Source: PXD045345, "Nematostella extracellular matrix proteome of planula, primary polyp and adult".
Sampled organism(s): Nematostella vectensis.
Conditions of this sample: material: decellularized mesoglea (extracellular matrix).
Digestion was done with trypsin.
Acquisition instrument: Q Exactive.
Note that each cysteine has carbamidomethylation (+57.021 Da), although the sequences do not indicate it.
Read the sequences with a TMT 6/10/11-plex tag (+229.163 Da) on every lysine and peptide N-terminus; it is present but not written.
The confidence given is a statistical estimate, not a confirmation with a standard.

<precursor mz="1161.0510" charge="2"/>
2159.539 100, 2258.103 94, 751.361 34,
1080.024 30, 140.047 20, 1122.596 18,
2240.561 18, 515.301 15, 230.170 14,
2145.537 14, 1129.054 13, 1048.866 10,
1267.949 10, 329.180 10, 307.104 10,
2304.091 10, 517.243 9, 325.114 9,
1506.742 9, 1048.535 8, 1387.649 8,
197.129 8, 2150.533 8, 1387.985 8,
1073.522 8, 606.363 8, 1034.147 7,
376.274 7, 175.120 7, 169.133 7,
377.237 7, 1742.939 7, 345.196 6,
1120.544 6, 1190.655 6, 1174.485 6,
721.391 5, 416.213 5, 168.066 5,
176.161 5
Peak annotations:
cleaved tag: 230.170
y(1): 376.274
b(1): 377.237
y(3): 606.363
y(4): 721.391
b(4): 751.361
precursor-CH4SO++: 1129.054
y(11)-CH4SO: 1506.742
Candidate: FMQDPM(+15.99)EVYVDDETK [90%]
Modified residues: oxidation on M6; Formula: C96[13C]8H159N19[15N]2O34S2; Calculated monoisotopic mass: 2320.1009 Da; Precursor error: -5.8 ppm; Explained intensity: 16%; Bonds covered: 5 of 14; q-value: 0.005; Species: Nematostella vectensis; Stretches of unproven order: M2-D4, P5-D11, E13-T14